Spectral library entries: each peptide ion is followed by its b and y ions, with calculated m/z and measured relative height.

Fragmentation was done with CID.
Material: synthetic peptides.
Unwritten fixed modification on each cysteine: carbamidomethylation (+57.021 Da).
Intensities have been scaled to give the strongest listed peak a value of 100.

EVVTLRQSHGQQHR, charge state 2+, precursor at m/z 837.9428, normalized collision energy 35
312.178 10 y2
328.187 2 b3
413.743 1 b7^2
425.207 2 y7^2
429.234 1 b4
440.236 3 y3
542.318 5 b5
554.299 1 b10^2
567.287 8 y9^2
568.295 7 y4
618.328 5 b11^2
623.829 10 y10^2
625.316 32 y5
674.353 11 y11^2
682.357 14 b12^2
698.420 30 b6
750.887 33 b13^2
762.375 39 y6
773.422 98 y13^2
826.478 17 b7
849.407 26 y7
913.510 19 b8
977.466 54 y8
1050.569 38 b9
1107.591 11 b10
1133.567 1 y9
1235.649 20 b11
1246.651 1 y10
1347.699 5 y11
1363.708 21 b12
1500.767 100 b13

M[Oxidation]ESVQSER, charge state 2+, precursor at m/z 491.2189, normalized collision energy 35
175.119 29 y1
260.130 13 y4^2
277.085 44 b2
304.162 15 y2
353.180 8 y6^2
364.117 19 b3
391.194 72 y3
463.186 26 b4
519.252 89 y4
591.244 19 b5
618.321 35 y5
678.276 7 b6
705.353 100 y6
807.319 32 b7
834.395 21 y7

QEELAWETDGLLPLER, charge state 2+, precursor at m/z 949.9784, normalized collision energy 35
304.162 1 y2
387.151 3 b3
417.246 1 y3
500.235 2 b4
507.285 1 y9^2
514.298 100 y4
571.272 5 b5
627.382 39 y5
664.846 1 y11^2
700.364 1 y12^2
740.466 11 y6
756.906 1 y13^2
757.352 6 b6
797.488 19 y7
821.428 1 y14^2
886.394 8 b7
912.515 10 y8
987.442 2 b8
1013.563 20 y9
1102.469 8 b9
1142.605 33 y10
1159.490 2 b10
1272.574 16 b11
1328.684 23 y11
1385.658 38 b12
1399.722 9 y12
1482.711 1 b13
1512.806 3 y13
1595.795 1 b14
1641.848 2 y14
1724.838 1 b15
1770.891 1 y15

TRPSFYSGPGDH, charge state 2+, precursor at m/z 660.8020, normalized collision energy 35
258.156 19 b2
271.104 5 y2
285.119 1 y6^2
328.125 4 y3
355.209 1 b3
420.206 1 b7^2
425.178 26 y4
440.185 1 y8^2
442.241 3 b4
482.199 27 y5
497.243 3 b9^2
525.754 1 b10^2
532.228 8 y10^2
569.231 28 y6
583.267 4 b11^2
589.309 18 b5
610.278 5 y11^2
732.295 16 y7
752.373 38 b6
839.405 35 b7
879.363 6 y8
896.426 45 b8
966.395 1 y9
993.479 3 b9
1050.500 15 b10
1063.448 65 y10
1165.527 100 b11

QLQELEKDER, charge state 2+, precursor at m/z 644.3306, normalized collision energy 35
242.150 2 b2
304.162 100 y2
370.208 2 b3
395.209 1 y6^2
419.188 6 y3
435.240 1 b7^2
459.730 1 y7^2
499.251 2 b4
523.759 6 y8^2
547.283 15 y4
557.275 1 b9^2
580.301 6 y9^2
612.335 4 b5
676.326 12 y5
741.378 4 b6
789.410 12 y6
869.473 2 b7
918.453 11 y7
984.500 68 b8
1046.511 14 y8
1113.542 4 b9
1159.595 1 y9

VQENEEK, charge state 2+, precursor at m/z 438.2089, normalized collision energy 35
147.113 3 y1
228.134 24 b2
276.155 17 y2
324.645 2 y5^2
357.177 4 b3
388.675 19 y6^2
405.198 2 y3
471.220 8 b4
519.241 6 y4
600.262 3 b5
648.284 100 y5
729.305 3 b6
776.342 11 y6

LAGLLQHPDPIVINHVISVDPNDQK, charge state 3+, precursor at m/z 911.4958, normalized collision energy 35
275.171 4 y2
301.151 1 y5^2
355.234 2 b4
367.221 1 b7^2
390.198 2 y3
408.198 1 y7^2
468.318 12 b5
473.261 3 b9^2
504.241 3 y4
508.256 2 y9^2
578.330 2 b11^2
596.377 4 b6
601.294 66 y5
626.320 4 y11^2
683.341 8 y12^2
684.406 8 b13^2
716.321 13 y6
733.436 20 b7
739.884 8 y13^2
741.427 7 b14^2
789.418 5 y14^2
809.957 36 b15^2
815.389 22 y7
830.488 3 b8
845.960 16 y15^2
859.491 42 b16^2
894.486 36 y16^2
902.421 47 y8
916.033 5 b17^2
945.515 17 b9
959.549 5 b18^2
1000.526 30 y18^2
1009.083 10 b19^2
1015.505 38 y9
1042.568 2 b10
1066.597 100 b20^2
1069.055 13 y19^2
1114.574 11 y10
1155.652 6 b11
1189.627 5 y21^2
1229.658 17 b23^2
1251.633 7 y11
1254.720 7 b12
1274.680 2 y23^2
1293.687 6 b24^2
1365.676 6 y12
1367.805 7 b13
1478.760 1 y13
1481.848 11 b14
1577.828 1 y14
1618.906 1 b15
1787.965 1 y16
1902.992 1 y17

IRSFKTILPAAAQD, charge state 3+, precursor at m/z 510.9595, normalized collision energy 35
262.103 3 y2
270.192 1 b2
333.140 2 y3
357.224 1 b3
367.221 1 b6^2
404.178 1 y4
475.215 1 y5
480.305 14 b8^2
504.293 1 b4
528.832 1 b9^2
564.350 6 b10^2
572.267 5 y6
587.827 1 y11^2
599.869 28 b11^2
631.343 1 y12^2
632.388 1 b5
635.388 36 b12^2
685.352 1 y7
699.417 100 b13^2
733.436 1 b6
846.520 1 b7
899.483 1 y9
959.604 1 b8

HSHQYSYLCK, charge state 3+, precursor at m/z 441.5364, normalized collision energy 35
147.113 7 y1
154.075 1 y2^2
181.582 10 b3^2
225.098 11 b2
245.611 73 b4^2
292.149 10 y4^2
307.143 19 y2
327.143 84 b5^2
335.665 18 y5^2
370.659 66 b6^2
417.197 30 y6^2
420.228 82 y3
452.191 24 b7^2
481.226 21 y7^2
490.216 41 b4
508.733 27 b8^2
549.755 8 y8^2
583.291 76 y4
588.748 35 b9^2
593.271 28 y9^2
653.279 7 b5
670.323 100 y5
740.311 6 b6
833.386 28 y6
903.374 1 b7
961.445 1 y7
1016.458 4 b8